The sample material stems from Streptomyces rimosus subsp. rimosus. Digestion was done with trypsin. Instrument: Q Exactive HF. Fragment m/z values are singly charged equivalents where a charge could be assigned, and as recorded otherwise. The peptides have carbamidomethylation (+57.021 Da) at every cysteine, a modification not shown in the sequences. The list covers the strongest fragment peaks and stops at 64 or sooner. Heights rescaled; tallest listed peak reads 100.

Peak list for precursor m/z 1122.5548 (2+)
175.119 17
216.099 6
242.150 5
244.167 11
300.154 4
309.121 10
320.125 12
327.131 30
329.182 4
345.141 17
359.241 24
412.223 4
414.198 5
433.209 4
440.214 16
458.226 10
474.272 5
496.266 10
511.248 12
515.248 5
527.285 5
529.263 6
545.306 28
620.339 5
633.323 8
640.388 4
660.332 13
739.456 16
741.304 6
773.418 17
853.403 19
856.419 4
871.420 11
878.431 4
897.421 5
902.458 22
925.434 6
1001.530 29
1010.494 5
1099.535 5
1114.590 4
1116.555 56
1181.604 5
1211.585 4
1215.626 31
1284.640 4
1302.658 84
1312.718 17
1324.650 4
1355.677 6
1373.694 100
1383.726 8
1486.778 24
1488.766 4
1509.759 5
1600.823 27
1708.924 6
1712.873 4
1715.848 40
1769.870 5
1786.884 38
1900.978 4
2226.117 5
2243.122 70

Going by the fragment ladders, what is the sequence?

The 2+ precursor at m/z 1122.5548 corresponds to a neutral mass of 2243.095 Da.

y ions: C-terminus first, starting mass water plus a proton (19.018):
y1 175.119: +156.101 = R
y3 359.241: +184.122 = possibly A + L/I (order not shown)
y4 474.272: +115.031 = D
y5 545.306: +71.034 = A
y6 660.332: +115.026 = D
y7 773.418: +113.086 = L/I
y8 902.458: +129.040 = E
y9 1001.530: +99.072 = V
y10 1116.555: +115.025 = D
y11 1215.626: +99.071 = V
y12 1302.658: +87.032 = S
y13 1373.694: +71.036 = A
y14 1486.778: +113.084 = L/I
y15 1600.823: +114.045 = N
y16 1715.848: +115.025 = D
y17 1786.884: +71.036 = A
From the last y ion to the intact peptide (MH+): 457.22 = a gap of unknown composition

Reading the b ions from the N-terminus, with a proton (1.007) as the start:
b(n) 345.141: +344.134 = a gap of unknown composition
b(n) 458.226: +113.085 = L/I
b(n) 529.263: +71.037 = A
b(n) 871.420: +342.157 = a gap of unknown composition

Combined: <gap 344.134>LADNLASVDVELDAD<gap 184.122>R. These steps give only the mass of each gap. Read L as L or I.

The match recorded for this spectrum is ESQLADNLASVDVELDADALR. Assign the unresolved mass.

344.134: ESQ, 344.133 by calculation
184.122: AL, 184.121 by calculation
Total: 2243.092 Da calculated, 2243.095 Da from the precursor.

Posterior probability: 0.99
Peak labels: 175.119 = y1, 216.099 = int SQ, 242.150 = int QL, 300.154 = int LAD, 327.131 = b3-H2O, 329.182 = int SQL, 345.141 = b3, 359.241 = y3, 414.198 = int LADN, 440.214 = b4-H2O, 458.226 = b4, 474.272 = y4, 511.248 = b5-H2O, 529.263 = b5, 545.306 = y5, 660.332 = y6, 741.304 = b7-NH3, 773.418 = y7, 853.403 = b8-H2O, 871.420 = b8, 902.458 = y8, 925.434 = b9-NH3, 1001.530 = y9, 1099.535 = y10-NH3, 1116.555 = y10, 1215.626 = y11, 1284.640 = y12-H2O, 1302.658 = y12, 1324.650 = b13-H2O, 1355.677 = y13-H2O, 1373.694 = y13, 1486.778 = y14, 1600.823 = y15, 1715.848 = y16, 1769.870 = y17-NH3, 1786.884 = y17